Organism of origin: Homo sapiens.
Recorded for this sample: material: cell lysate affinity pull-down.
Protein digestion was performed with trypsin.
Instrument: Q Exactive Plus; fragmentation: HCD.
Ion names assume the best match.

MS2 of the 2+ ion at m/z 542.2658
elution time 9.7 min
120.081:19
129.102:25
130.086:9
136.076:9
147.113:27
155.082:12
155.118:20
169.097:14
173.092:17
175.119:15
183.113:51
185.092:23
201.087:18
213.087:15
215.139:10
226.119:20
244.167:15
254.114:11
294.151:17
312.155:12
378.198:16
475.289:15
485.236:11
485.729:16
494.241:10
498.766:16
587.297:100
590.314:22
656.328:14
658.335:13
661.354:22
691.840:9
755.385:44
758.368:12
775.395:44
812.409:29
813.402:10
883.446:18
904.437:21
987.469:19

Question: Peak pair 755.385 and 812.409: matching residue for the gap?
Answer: A gap of 57.024 fits glycine (G), residue mass 57.021.

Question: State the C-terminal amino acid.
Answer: Arginine [R].

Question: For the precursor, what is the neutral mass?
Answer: In daltons, 1082.517, from (m/z − 1.00728) × 2.

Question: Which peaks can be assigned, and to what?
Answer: a2 173.092 | y1 175.119 | b2 201.087 | int. AGP 226.119 | b3-H2O 254.114 | y5(2+) 294.151 | y7(2+) 378.198 | y5 587.297 | y6 658.335 | y7 755.385 | y8 812.409 | y9 883.446

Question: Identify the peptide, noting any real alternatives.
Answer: EAAGPAPSPMR (secure)

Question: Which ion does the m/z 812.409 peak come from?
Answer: m/z 812.409 corresponds to y8, i.e. the last 8 residues (GPAPSPMR), charge 1+.

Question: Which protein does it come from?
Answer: Cell division cycle protein 20 homolog (CDC20, Q12834), residues 34 to 44.

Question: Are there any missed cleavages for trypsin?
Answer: Zero.

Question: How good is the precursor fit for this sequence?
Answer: With a calculated m/z of 542.2662, the error comes to -0.8 ppm.